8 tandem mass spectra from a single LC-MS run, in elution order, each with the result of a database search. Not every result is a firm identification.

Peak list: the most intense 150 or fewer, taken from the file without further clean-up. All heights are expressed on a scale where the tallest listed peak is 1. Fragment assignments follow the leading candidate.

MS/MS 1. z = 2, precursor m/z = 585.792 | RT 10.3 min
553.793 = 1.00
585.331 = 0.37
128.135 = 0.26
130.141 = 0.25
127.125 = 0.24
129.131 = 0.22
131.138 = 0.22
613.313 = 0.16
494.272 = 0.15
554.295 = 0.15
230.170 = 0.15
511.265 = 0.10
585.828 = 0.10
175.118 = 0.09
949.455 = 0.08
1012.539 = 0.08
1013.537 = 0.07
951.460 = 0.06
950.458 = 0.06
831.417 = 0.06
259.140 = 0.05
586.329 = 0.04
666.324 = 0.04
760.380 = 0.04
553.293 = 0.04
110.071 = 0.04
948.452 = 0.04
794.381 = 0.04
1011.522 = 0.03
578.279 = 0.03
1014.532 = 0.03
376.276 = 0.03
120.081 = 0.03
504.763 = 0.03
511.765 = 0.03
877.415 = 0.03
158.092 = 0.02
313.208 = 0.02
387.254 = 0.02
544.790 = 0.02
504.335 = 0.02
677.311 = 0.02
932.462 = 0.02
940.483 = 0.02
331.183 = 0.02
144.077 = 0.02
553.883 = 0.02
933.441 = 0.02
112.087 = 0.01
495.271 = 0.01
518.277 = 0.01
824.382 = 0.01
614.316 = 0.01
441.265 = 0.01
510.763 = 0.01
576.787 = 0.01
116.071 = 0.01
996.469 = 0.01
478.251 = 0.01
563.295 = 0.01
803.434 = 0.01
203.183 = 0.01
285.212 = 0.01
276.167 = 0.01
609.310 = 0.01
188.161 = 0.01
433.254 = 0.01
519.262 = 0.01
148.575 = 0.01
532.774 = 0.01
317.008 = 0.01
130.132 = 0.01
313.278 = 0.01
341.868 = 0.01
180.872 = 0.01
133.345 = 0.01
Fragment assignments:
112.087: imm R-NH3
120.081: imm F
127.125: reporter
128.135: reporter
129.131: reporter
130.132: reporter
130.141: reporter
131.138: reporter
158.092: y1-NH3
175.118: y1
230.170: intact tag
259.140: y2-NH3
276.167: y2
441.265: b2-CH4SO
494.272: y4
553.793: p-CH4SO++
554.295: p-CH4SO++ isotope
576.787: p-H2O++
613.313: b4-CH4SO
614.316: b4-CH4SO isotope
666.324: y6
677.311: b4
760.380: b5-CH4SO
794.381: y7
824.382: b5
831.417: b6-CH4SO
877.415: b6-H2O
996.469: b7
Possible peptides:
1. (+229.16)-M(+15.99)QGDFATR [0.95]
Modified residues: a TMT 6/10/11-plex tag on the N-terminus and oxidation on M1
Chemical formula: C46[13C]4H80N13[15N]O16S
Calculated mass: 1169.5702 Da

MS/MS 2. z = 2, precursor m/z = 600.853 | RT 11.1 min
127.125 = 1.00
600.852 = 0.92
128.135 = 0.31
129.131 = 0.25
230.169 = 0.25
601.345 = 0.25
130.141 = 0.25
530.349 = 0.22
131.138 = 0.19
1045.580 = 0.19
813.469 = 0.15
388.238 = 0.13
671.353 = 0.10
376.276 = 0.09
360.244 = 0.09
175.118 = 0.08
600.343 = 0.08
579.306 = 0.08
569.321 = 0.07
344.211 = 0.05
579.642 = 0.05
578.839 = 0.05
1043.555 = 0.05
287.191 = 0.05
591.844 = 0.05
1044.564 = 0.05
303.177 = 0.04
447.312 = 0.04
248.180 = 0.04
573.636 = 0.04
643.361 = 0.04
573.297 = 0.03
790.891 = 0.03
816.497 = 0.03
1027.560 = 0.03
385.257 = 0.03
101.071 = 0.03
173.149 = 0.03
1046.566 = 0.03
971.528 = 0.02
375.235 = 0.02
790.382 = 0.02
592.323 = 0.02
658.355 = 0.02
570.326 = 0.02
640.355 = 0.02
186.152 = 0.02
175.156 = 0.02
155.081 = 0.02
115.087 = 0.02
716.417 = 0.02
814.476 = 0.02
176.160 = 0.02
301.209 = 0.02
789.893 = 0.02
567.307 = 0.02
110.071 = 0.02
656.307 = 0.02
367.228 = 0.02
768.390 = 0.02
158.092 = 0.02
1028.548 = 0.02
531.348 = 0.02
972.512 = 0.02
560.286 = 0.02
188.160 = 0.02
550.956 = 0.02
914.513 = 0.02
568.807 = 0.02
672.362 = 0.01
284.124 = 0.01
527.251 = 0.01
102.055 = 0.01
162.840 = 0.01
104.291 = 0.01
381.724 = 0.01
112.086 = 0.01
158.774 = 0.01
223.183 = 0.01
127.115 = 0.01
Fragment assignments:
102.055: imm E
127.125: reporter
128.135: reporter
129.131: reporter
130.141: reporter
131.138: reporter
230.169: intact tag
284.124: internal-PGE
287.191: b1
360.244: a2
376.276: y1
388.238: b2
530.349: y3
531.348: y3 isotope
591.844: p-H2O++
600.852: p++
643.361: a5
671.353: b5
672.362: b5 isotope
716.417: y5
813.469: y6
814.476: y6 isotope
914.513: y7
Possible peptides:
1. (+229.16)-GTPGEPGK(+229.16) [0.60]

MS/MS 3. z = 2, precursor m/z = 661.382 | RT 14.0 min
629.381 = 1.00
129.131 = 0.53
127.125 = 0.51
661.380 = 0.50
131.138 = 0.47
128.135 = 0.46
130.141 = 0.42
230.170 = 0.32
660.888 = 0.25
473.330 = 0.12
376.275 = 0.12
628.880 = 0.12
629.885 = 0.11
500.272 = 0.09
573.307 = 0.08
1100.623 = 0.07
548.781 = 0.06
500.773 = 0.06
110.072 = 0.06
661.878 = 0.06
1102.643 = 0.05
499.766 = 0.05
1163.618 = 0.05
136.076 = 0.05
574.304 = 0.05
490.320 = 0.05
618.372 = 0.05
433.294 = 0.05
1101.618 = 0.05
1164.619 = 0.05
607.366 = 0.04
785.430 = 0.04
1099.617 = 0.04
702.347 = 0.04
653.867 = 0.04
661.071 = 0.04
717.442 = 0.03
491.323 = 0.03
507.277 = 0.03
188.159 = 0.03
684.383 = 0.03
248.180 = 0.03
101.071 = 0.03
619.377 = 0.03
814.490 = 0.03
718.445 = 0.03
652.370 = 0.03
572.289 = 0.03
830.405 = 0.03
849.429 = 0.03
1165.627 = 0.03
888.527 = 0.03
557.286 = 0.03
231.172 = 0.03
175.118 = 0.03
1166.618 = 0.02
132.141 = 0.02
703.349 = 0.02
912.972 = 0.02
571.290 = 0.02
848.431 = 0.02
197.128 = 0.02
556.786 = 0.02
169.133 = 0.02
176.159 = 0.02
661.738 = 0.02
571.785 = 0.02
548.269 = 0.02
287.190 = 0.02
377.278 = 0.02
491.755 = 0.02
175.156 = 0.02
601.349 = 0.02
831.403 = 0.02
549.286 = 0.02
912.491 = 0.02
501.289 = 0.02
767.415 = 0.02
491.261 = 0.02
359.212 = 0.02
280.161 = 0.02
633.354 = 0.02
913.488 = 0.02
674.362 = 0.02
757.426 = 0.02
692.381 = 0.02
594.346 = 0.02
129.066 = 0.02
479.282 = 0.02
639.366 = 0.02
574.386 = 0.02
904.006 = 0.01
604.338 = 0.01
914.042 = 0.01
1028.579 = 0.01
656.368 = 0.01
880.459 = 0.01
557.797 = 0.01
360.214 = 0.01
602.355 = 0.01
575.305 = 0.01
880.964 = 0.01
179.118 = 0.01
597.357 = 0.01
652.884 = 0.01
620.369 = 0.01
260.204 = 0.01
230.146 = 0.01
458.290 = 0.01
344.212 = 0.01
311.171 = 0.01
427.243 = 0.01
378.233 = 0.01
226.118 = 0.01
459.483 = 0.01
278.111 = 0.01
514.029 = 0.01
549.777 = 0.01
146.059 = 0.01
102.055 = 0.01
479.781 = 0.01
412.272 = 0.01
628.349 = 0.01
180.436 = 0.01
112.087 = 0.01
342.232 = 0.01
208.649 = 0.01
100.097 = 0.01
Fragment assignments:
127.125: reporter
128.135: reporter
129.131: reporter
130.141: reporter
131.138: reporter
132.141: reporter isotope
230.170: intact tag
231.172: intact tag isotope
287.190: b1
376.275: y1
377.278: y1 isotope
473.330: y2
548.269: b4
574.386: y3
597.357: b5-CH4SO
629.381: p-CH4SO++
629.885: p-CH4SO++ isotope
652.370: p-H2O++
661.380: p++
661.878: p++ isotope
684.383: b6-CH4SO
785.430: b7-CH4SO
814.490: y6-NH3
849.429: b7
888.527: y7
Possible peptides:
1. (+229.16)-GM(+15.99)GGLSTPK(+229.16) [0.70]

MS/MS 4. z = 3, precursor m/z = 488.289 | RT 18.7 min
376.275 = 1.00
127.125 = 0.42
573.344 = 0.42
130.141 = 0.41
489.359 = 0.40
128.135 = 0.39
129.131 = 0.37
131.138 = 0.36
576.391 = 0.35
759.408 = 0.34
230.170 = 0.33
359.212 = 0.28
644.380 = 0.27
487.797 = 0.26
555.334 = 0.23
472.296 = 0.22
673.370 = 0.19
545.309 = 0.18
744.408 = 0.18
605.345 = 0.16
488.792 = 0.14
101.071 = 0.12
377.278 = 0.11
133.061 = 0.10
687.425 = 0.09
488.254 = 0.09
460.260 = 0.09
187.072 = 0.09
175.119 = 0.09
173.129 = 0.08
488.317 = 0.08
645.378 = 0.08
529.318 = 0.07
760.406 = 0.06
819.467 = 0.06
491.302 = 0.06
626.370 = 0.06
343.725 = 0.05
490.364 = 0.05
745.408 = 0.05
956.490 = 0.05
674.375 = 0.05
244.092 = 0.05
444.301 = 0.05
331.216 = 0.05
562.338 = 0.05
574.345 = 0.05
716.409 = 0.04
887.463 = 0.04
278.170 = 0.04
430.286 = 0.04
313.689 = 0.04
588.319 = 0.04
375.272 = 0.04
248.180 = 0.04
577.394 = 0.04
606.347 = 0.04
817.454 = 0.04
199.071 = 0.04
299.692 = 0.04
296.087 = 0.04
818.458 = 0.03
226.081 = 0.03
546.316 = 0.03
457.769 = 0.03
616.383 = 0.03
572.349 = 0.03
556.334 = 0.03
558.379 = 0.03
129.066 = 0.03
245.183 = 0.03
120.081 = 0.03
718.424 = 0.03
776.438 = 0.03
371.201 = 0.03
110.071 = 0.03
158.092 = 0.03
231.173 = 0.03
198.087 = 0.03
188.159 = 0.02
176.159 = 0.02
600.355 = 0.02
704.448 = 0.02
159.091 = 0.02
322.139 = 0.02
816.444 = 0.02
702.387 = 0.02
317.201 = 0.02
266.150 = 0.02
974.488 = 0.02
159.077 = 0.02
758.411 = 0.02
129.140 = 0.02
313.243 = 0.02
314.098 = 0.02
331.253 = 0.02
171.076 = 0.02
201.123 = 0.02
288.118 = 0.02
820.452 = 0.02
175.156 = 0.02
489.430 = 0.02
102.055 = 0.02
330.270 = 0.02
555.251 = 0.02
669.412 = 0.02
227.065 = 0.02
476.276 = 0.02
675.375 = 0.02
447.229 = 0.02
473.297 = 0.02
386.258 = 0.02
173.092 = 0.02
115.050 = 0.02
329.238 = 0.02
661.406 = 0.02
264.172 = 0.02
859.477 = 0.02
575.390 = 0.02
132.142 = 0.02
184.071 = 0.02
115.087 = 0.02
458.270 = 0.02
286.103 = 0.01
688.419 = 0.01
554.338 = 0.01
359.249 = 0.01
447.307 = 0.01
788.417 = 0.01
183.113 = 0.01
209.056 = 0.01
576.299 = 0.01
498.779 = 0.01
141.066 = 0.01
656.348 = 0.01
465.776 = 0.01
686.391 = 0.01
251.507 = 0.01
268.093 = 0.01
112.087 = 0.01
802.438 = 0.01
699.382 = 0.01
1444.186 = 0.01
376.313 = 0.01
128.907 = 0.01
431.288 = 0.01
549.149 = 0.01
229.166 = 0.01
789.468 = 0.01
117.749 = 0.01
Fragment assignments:
101.071: imm Q
102.055: imm E
127.125: reporter
128.135: reporter
129.131: reporter
129.140: reporter
130.141: reporter
131.138: reporter
132.142: reporter isotope
159.077: internal-AD-CO
173.092: internal-TA
173.129: internal-SL-CO
183.113: internal-SL-H2O
187.072: internal-AD
201.123: internal-SL
230.170: intact tag
231.173: intact tag isotope
244.092: internal-DQ
245.183: y2++
288.118: internal-TAD
331.216: a1
343.725: y4-H2O++
359.212: b1
359.249: y1-NH3
376.275: y1
377.278: y1 isotope
444.301: a2
472.296: b2
473.297: b2 isotope
555.334: b3-H2O
556.334: b3-H2O isotope
558.379: y3-H2O
573.344: b3
574.345: b3 isotope
576.391: y3
577.394: y3 isotope
616.383: a4
626.370: b4-H2O
644.380: b4
645.378: b4 isotope
687.425: y4-NH3
704.448: y4
759.408: b5
760.406: b5 isotope
859.477: a6
887.463: b6
956.490: b7-H2O
Possible peptides:
1. (+229.16)-ELTADQSLK(+229.16) [0.99]
Modified residues: a TMT 6/10/11-plex tag on the N-terminus and a TMT 6/10/11-plex tag on K9
Chemical formula: C58[13C]8H113N13[15N]2O21
Calculated mass: 1461.8445 Da

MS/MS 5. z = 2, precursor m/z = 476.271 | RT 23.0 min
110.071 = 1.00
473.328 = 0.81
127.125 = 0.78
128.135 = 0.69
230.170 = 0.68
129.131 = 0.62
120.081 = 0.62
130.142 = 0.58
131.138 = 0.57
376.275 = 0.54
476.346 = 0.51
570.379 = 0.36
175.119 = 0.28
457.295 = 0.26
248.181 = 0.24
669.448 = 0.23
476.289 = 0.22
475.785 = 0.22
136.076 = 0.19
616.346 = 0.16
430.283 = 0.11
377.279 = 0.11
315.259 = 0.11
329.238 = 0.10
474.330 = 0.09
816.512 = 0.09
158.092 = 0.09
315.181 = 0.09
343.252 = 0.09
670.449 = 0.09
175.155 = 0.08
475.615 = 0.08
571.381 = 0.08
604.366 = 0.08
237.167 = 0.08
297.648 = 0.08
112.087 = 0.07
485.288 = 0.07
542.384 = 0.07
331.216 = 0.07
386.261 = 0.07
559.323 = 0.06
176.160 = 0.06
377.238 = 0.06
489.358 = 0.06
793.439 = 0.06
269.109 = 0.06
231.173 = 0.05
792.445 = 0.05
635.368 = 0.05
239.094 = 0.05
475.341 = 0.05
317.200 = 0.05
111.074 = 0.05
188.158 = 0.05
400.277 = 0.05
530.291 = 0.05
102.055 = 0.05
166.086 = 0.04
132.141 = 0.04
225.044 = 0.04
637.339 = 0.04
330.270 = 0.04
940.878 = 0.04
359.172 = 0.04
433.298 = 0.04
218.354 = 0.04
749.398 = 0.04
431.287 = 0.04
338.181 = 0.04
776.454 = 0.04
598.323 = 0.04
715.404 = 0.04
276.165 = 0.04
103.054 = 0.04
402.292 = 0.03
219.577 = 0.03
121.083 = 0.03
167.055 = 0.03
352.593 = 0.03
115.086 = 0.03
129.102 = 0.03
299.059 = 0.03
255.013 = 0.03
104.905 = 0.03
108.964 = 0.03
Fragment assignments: no assignments
Possible peptides: no peptide assigned

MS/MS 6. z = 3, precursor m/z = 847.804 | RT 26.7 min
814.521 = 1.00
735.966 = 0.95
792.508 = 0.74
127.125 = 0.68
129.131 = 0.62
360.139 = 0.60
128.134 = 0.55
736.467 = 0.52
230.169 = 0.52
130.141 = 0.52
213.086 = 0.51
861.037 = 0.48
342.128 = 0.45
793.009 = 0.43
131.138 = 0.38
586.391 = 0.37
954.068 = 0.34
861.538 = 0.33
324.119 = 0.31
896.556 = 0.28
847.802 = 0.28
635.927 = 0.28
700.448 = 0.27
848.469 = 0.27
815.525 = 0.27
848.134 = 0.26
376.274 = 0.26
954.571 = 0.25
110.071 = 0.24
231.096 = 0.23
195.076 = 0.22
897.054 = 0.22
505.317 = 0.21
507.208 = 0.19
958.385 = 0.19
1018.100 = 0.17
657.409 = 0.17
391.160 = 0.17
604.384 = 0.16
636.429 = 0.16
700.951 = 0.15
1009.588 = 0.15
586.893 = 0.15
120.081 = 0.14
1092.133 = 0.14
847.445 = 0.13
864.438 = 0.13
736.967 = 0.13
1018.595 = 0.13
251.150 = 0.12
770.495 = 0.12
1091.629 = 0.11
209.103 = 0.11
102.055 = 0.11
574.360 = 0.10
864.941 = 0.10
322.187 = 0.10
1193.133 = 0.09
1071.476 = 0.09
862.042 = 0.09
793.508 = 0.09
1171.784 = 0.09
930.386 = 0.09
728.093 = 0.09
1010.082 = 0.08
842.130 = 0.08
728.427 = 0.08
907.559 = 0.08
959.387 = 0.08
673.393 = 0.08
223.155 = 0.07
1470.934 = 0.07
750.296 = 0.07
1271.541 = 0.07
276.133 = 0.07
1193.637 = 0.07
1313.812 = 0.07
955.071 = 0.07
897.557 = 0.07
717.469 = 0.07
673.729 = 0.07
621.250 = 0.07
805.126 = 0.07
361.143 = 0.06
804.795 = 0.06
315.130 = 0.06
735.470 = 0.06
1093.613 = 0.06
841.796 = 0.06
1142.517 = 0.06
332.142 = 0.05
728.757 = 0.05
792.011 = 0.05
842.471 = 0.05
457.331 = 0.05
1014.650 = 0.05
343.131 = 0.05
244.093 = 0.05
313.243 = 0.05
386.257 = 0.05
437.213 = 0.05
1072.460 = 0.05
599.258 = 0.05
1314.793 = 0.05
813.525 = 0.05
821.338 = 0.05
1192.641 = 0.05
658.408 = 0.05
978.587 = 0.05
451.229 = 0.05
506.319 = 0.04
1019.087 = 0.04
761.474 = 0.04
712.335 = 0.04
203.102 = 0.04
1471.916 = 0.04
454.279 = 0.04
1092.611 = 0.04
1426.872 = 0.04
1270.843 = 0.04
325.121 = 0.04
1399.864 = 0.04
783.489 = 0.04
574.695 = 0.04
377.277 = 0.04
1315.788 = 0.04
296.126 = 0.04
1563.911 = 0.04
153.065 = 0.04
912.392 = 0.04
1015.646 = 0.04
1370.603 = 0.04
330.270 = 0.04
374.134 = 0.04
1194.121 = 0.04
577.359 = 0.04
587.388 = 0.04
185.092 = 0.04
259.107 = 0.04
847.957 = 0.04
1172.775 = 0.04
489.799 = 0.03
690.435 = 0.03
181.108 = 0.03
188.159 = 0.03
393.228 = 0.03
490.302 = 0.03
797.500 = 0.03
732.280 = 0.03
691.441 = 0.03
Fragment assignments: no assignments
Possible peptides: no reliable match

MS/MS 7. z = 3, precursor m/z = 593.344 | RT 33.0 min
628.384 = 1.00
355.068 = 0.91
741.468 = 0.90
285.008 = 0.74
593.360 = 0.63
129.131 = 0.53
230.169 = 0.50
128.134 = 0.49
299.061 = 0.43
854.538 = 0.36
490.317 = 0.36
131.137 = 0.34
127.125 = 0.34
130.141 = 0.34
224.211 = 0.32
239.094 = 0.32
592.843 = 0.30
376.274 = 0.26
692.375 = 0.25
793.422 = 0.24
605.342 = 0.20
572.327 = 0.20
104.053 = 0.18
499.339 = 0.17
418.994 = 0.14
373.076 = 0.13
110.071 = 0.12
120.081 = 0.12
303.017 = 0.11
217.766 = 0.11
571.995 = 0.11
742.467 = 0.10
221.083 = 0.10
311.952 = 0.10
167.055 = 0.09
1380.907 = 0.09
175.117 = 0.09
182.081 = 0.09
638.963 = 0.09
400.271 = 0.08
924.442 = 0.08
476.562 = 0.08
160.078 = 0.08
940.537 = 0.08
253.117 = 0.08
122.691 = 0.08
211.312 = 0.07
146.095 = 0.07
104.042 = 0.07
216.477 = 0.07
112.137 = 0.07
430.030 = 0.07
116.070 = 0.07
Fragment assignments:
104.053: imm M
127.125: reporter
128.134: reporter
129.131: reporter
130.141: reporter
131.137: reporter
230.169: intact tag
376.274: y1
400.271: b2
490.317: y2
499.339: b3
605.342: y3
628.384: b4
692.375: y4
741.468: b5
742.467: b5 isotope
793.422: y5
Possible peptides:
1. (+229.16)-GIVELLMTSDNK(+229.16) [0.99]
Modified residues: a TMT 6/10/11-plex tag on the N-terminus and a TMT 6/10/11-plex tag on K12
Chemical formula: C72[13C]8H138N16[15N]2O24S
Calculated mass: 1777.0061 Da

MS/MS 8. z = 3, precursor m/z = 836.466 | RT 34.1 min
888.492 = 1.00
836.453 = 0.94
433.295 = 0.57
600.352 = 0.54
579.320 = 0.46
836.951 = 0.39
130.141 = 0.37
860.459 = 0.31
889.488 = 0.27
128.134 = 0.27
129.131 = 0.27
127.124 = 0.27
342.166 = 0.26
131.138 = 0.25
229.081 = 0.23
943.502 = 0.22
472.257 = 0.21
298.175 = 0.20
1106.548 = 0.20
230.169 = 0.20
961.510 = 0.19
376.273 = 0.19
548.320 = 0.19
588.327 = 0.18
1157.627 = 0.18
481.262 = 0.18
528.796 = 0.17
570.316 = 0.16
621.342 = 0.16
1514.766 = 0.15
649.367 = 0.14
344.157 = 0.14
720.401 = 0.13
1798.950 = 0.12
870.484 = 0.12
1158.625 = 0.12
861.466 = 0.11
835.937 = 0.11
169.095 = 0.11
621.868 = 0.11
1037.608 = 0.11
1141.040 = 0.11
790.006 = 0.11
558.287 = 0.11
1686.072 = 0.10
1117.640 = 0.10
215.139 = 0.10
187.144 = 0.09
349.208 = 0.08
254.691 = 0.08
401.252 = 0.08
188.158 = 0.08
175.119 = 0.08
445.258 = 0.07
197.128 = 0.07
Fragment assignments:
127.124: reporter
128.134: reporter
129.131: reporter
130.141: reporter
131.138: reporter
169.095: internal-PA
187.144: internal-TL-CO
197.128: internal-TL-H2O
215.139: internal-TL
230.169: intact tag
376.273: y1
433.295: y2
548.320: y3
600.352: b3
649.367: y4
720.401: y5
860.459: b5
861.466: b5 isotope
870.484: y7-H2O
888.492: y7
889.488: y7 isotope
943.502: b6-H2O
961.510: b6
1157.627: b8-H2O
1158.625: b8-H2O isotope
Possible peptides:
1. (+229.16)-EQLPYTLTLISMPAATDGK(+229.16) [0.99]
Modified residues: a TMT 6/10/11-plex tag on the N-terminus and a TMT 6/10/11-plex tag on K19
Chemical formula: C107[13C]8H189N23[15N]2O34S
Calculated mass: 2506.3759 Da

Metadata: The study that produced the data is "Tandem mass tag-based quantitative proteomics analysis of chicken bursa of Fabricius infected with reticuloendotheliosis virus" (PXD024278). Derived from Gallus gallus. The sample: strain: specific-pathogen-free chicken; material: bursa of Fabricius; fraction: 8. The sample was digested using trypsin. Setup: Q Exactive Plus, HCD.